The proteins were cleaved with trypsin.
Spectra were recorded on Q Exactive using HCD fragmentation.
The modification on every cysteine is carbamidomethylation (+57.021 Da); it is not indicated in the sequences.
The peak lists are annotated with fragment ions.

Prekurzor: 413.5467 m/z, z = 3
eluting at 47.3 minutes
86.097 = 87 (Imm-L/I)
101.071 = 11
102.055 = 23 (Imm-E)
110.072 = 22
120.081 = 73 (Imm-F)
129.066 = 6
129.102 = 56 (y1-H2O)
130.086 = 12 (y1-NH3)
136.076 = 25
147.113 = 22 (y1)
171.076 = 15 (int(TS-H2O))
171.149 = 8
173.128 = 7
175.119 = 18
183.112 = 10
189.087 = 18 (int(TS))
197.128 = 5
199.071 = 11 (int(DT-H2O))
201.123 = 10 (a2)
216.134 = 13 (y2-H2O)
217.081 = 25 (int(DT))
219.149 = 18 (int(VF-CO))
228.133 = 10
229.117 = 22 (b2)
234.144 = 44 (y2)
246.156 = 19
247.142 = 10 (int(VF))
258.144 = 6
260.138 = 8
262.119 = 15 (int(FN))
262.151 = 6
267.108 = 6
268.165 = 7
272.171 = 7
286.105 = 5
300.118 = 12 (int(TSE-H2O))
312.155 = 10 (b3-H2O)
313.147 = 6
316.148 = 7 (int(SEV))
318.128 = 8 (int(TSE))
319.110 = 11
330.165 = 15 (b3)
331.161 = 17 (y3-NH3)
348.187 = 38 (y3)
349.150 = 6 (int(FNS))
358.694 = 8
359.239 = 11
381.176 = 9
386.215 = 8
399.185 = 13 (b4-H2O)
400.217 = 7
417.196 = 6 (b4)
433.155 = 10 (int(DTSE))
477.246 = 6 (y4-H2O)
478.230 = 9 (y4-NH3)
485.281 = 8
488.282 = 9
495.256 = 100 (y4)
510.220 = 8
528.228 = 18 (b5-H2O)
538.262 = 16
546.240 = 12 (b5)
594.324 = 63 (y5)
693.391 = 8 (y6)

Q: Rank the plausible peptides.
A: LDTSEVVFNSK - 99%